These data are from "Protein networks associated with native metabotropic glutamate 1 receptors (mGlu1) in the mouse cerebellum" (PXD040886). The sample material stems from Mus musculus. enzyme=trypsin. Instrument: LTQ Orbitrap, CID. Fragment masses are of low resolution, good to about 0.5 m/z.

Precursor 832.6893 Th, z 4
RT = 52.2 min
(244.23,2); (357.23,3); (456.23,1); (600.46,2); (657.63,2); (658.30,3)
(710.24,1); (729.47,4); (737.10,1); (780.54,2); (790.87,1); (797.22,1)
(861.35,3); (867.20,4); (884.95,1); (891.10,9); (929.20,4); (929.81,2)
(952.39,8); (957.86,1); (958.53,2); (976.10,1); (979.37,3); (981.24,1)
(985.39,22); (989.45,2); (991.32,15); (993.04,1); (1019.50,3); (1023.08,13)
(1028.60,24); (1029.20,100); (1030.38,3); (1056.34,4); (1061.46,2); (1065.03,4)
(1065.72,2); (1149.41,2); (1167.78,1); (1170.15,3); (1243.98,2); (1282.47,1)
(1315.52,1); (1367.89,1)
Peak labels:
357.23,y3
658.30,y6
729.47,y7
780.54,b8
867.20,b24 3+
891.10,b25 3+
929.20,b26 3+
952.39,b27-H2O 3+
985.39,b28-H2O 3+
991.32,b28 3+
1028.60,b30-H3PO4 3+
1029.20,b29 3+
1170.15,b22 2+
Peptide: RGPPVATTPPLPPHLSAEET[+79.9663]PLFLADSVIPK (very low, 35%) or RGPPVATTPPLPPHLS[+79.9663]AEETPLFLADSVIPK (very low, 30%) or RGPPVATT[+79.9663]PPLPPHLSAEETPLFLADSVIPK (very low, 10%)
The fragments leave the site open.